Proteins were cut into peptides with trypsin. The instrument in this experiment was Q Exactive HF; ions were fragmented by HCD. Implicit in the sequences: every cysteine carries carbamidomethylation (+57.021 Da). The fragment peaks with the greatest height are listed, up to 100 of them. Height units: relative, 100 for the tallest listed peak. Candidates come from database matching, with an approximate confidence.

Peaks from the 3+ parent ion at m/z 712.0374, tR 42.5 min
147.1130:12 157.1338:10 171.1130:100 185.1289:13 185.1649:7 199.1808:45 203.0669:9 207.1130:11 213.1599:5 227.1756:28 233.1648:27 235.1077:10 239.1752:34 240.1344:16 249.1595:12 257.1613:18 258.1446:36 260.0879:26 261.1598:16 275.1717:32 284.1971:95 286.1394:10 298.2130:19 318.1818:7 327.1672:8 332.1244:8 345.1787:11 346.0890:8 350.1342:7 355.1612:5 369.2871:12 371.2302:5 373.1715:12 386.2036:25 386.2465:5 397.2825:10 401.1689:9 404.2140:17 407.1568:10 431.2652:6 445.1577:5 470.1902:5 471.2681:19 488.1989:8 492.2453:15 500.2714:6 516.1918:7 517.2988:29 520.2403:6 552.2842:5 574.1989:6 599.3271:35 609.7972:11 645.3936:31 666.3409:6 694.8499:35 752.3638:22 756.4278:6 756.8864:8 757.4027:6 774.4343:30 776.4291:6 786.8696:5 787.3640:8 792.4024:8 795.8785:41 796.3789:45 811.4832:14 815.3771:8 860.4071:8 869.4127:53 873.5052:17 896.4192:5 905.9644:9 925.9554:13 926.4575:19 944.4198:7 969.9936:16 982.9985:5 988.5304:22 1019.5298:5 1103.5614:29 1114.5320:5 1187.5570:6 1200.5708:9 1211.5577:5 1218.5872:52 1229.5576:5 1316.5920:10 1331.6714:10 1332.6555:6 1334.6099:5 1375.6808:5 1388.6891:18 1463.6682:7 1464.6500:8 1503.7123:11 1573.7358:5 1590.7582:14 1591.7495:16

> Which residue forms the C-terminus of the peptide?
Lysine, symbol K.

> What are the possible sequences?
VALLFSDGLDDDVEKLEQK
Confidence: 0.99
Other possibilities: none in contention

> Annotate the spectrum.
147.1130 = y1; 157.1338 = int. AL-CO; 171.1130 = b2; 185.1289 = int. AL; 199.1808 = int. LL-CO; 203.0669 = int. SD; 207.1130 = int. FS-CO; 227.1756 = int. LL; 233.1648 = int. LF-CO; 235.1077 = int. FS; 257.1613 = y2-H2O; 258.1446 = y2-NH3; 260.0879 = int. SDG; 261.1598 = int. LF; 275.1717 = y2; 284.1971 = b3; 286.1394 = int. DGL; 298.2130 = int. ALL; 332.1244 = int. FSD-H2O; 346.0890 = int. DDD; 350.1342 = int. FSD; 369.2871 = a4; 371.2302 = int. EKL; 373.1715 = int. SDGL; 386.2036 = y3-H2O; 397.2825 = b4; 401.1689 = int. DGLD; 404.2140 = y3; 407.1568 = int. FSDG; 445.1577 = int. DDDV; 500.2714 = y4-NH3; 517.2988 = y4; 552.2842 = y9^2+; 609.7972 = y10^2+; 645.3936 = y5; 666.3409 = y11^2+; 694.8499 = y12^2+; 752.3638 = y13^2+; 756.4278 = y6-H2O; 757.4027 = y6-NH3; 774.4343 = y6; 786.8696 = y14-H2O^2+; 787.3640 = y14-NH3^2+; 795.8785 = y14^2+; 796.3789 = y14^2+ 13C; 860.4071 = y15-H2O^2+; 869.4127 = y15^2+; 873.5052 = y7; 925.9554 = y16^2+; 926.4575 = y16^2+ 13C; 988.5304 = y8; 1103.5614 = y9; 1200.5708 = y10-H2O; 1218.5872 = y10; 1331.6714 = y11; 1388.6891 = y12; 1503.7123 = y13; 1573.7358 = y14-NH3; 1590.7582 = y14; 1591.7495 = y14 13C

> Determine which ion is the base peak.
m/z 171.1130 is assigned as b2, that is, the first 2 residues (VA), charge 1+.